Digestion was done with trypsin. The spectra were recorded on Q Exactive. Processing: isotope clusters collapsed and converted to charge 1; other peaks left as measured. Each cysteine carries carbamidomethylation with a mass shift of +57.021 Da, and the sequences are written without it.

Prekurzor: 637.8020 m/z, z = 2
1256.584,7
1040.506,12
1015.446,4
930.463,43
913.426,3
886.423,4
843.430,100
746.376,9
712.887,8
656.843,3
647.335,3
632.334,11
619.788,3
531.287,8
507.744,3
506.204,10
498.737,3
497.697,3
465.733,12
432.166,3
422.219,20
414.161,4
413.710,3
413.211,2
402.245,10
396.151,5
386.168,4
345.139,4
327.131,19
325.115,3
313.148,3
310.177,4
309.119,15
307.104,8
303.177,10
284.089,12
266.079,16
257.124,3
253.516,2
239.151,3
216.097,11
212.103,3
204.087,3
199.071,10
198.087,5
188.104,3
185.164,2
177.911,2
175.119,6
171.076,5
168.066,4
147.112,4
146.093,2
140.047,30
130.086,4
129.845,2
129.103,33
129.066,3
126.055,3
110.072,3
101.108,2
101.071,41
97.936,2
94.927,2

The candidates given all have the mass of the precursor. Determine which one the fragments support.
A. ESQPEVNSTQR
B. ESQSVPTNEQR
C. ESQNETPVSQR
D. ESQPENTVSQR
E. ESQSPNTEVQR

Final answer: E, ESQSPNTEVQR. Matching the b and y ions to the spectrum gives 5 for A, 8 for B, 5 for C, 5 for D and 11 for E.

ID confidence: near certain
Explained peaks:
m/z 101.071: imm. Q
m/z 175.119: y1
m/z 188.104: internal-SQ-CO
m/z 198.087: internal-SQ-H2O
m/z 199.071: b2-H2O
m/z 212.103: internal-PN
m/z 216.097: internal-SQ
m/z 303.177: y2
m/z 313.148: internal-QSP
m/z 327.131: b3-H2O
m/z 345.139: b3
m/z 402.245: y3
m/z 413.211: y7-H2O^2
m/z 413.710: y7-NH3^2
m/z 414.161: b4-H2O
m/z 422.219: y7^2
m/z 465.733: y8^2
m/z 531.287: y4
m/z 632.334: y5
m/z 746.376: y6
m/z 843.430: y7
m/z 913.426: y8-NH3
m/z 930.463: y8
m/z 1040.506: y9-H2O